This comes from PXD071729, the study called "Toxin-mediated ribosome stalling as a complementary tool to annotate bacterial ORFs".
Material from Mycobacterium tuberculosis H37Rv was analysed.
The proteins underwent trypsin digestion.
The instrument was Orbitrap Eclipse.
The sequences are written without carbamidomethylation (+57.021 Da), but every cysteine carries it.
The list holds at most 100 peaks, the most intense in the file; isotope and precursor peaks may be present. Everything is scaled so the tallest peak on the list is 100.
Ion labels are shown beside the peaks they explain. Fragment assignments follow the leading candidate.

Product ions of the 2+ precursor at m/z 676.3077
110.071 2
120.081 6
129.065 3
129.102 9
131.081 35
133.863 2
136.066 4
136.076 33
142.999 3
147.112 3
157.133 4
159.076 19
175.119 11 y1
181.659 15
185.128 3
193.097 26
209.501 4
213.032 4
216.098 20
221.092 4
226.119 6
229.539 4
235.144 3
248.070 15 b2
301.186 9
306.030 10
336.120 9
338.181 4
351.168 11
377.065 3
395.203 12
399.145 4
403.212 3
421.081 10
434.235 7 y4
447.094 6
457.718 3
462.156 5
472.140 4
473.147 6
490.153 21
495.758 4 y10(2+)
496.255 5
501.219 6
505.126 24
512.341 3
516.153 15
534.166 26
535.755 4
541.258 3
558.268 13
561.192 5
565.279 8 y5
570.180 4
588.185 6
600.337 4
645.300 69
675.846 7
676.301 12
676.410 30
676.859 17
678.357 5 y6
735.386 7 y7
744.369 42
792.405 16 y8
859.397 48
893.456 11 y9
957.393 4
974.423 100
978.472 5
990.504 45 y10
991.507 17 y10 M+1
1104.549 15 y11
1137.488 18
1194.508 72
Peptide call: SCNPTGGLMSTAR
Estimated confidence: 0.99
Molecular formula: C52H90N18O20S2
Calculated monoisotopic mass: 1350.6020 Da
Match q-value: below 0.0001
Protein: Possible penicillin-binding protein (Rv1730c, P71988)
Location: 276-288
Organism: Mycobacterium tuberculosis
Stretches of unproven order: S1-C2, S10-A12
Probable co-eluting peptide: SAGYDDVSYGYR (2+), giving b2 159.076, b3 216.098, y2 338.181, y3 395.203, y4 558.268, y5 645.300, y6 744.369, y7 859.397, y8 974.423, y9 1137.488, y10 1194.508